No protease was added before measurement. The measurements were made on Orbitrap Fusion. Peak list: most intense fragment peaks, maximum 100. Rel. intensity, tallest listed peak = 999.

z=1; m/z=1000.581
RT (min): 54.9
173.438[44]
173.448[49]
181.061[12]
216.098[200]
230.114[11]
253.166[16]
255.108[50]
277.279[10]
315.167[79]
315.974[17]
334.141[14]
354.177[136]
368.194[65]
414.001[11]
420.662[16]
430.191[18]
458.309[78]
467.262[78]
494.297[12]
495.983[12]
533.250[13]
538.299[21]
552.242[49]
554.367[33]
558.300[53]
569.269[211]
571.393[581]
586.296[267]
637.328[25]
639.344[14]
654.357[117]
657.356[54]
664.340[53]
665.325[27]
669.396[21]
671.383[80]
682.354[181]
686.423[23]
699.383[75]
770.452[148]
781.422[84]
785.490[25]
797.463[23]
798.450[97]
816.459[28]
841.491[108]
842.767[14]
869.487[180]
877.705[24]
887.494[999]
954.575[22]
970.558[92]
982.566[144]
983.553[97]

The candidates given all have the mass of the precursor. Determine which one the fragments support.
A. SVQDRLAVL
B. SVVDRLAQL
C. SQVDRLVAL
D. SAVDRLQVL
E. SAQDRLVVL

C; SQVDRLVAL. The counts of b and y ions that match are 7 for A, 1 for B, 10 for C, 1 for D and 1 for E.

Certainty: almost certain
Labelled peaks: 216.098: b2 | 315.167: b3 | 430.191: b4 | 554.367: y5-NH3 | 558.300: a5 | 569.269: b5-NH3 | 571.393: y5 | 586.296: b5 | 669.396: y6-NH3 | 671.383: a6 | 682.354: b6-NH3 | 686.423: y6 | 699.383: b6 | 770.452: a7 | 781.422: b7-NH3 | 785.490: y7 | 798.450: b7 | 841.491: a8 | 869.487: b8 | 982.566: precursor-H2O | 983.553: precursor-NH3